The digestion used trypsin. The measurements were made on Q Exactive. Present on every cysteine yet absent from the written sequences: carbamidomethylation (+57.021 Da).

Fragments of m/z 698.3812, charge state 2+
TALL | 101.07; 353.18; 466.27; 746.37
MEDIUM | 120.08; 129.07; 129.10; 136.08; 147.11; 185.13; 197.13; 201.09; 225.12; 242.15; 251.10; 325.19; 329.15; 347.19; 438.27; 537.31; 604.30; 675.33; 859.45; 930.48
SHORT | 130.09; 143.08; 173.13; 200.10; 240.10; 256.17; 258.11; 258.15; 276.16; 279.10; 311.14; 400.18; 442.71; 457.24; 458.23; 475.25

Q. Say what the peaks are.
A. 147.11 is y1+, 276.16 is y2+, 347.19 is y3+, 475.25 is y4+, 604.30 is y5+, 675.33 is y6+, 746.37 is y7+, 859.45 is y8+, 930.48 is y9+, 225.12 is b2+, 353.18 is b3+, 466.27 is b4+, 537.31 is b5+, 129.10 is y1-H2O+, 130.09 is y1-NH3+, 258.15 is y2-H2O+, 457.24 is y4-H2O+, 458.23 is y4-NH3+, 197.13 is a2+, 325.19 is a3+, 438.27 is a4+, 143.08 is int AA, 185.13 is int IA, 200.10 is int QA, 201.09 is int AE, 240.10 is int EQ-H2O, 242.15 is int LQ, 256.17 is int ALA, 258.11 is int EQ, 311.14 is int AEQ-H2O, 329.15 is int AEQ, 400.18 is int AAEQ, 101.07 is imm. Q

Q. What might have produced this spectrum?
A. [Gln->pyro-Glu]-QLQIALAAEQAEK
Match probability: 0.99

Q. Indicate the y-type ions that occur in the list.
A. y1, y2, y3, y4, y5, y6, y7, y8 and y9.